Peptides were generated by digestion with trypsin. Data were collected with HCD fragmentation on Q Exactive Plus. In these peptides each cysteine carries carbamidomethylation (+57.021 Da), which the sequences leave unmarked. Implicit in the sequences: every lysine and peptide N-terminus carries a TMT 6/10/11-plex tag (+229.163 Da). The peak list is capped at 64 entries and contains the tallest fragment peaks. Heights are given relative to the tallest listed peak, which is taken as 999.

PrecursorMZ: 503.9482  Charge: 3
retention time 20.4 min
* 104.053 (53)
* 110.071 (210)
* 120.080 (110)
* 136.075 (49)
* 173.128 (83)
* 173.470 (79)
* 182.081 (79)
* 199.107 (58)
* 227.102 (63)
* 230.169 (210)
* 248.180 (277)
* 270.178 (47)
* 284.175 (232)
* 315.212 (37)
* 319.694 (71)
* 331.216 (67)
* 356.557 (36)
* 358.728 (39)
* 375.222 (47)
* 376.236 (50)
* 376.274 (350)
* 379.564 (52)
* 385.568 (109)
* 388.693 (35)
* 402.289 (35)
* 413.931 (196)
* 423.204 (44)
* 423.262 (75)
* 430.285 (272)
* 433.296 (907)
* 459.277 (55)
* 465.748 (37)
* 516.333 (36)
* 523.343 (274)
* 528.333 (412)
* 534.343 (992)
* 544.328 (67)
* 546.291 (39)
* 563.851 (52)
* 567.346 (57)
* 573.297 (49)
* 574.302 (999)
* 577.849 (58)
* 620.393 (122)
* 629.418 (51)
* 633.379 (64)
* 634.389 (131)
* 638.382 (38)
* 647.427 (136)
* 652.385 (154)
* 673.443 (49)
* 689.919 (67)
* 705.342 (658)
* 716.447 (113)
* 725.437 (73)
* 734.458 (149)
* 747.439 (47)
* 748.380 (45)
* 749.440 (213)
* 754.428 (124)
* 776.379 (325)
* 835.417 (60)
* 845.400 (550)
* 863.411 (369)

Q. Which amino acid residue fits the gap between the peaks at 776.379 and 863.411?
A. That is a gap of 87.032, so it matches serine (S) (residue mass 87.032).

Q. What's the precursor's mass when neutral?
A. 1508.823 Da, found by subtracting 1.00728 from the m/z and multiplying the difference by 3.

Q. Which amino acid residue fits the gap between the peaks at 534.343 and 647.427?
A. They sit 113.084 apart, and that matches leucine or isoleucine (L/I) (residue mass 113.084).

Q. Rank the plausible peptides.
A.
  ASADMASLTGK [near certain, 99%]

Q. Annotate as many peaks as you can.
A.
376.274 y1 +K
433.296 y2 +G
534.343 y3 +T
647.427 y4 +L
734.458 y5 +S
459.277 b3 +ASA
574.302 b4 +D
705.342 b5 +M
776.379 b6 +A
863.411 b7 +S
516.333 y3-H2O
629.418 y4-H2O
315.212 y4-H2O++
716.447 y5-H2O
358.728 y5-H2O++
845.400 b7-H2O
748.380 a6
835.417 a7
104.053 M immonium
230.169 intact tag

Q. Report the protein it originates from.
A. RNA-binding protein VTS1 (CTHT_0027430, G0S749, Chaetomium thermophilum), residues 40 to 50.

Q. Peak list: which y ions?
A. y1, y2, y3, y4 and y5.

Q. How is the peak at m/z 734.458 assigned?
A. m/z 734.458 represents y5, namely the last 5 residues (SLTGK), charge 1+.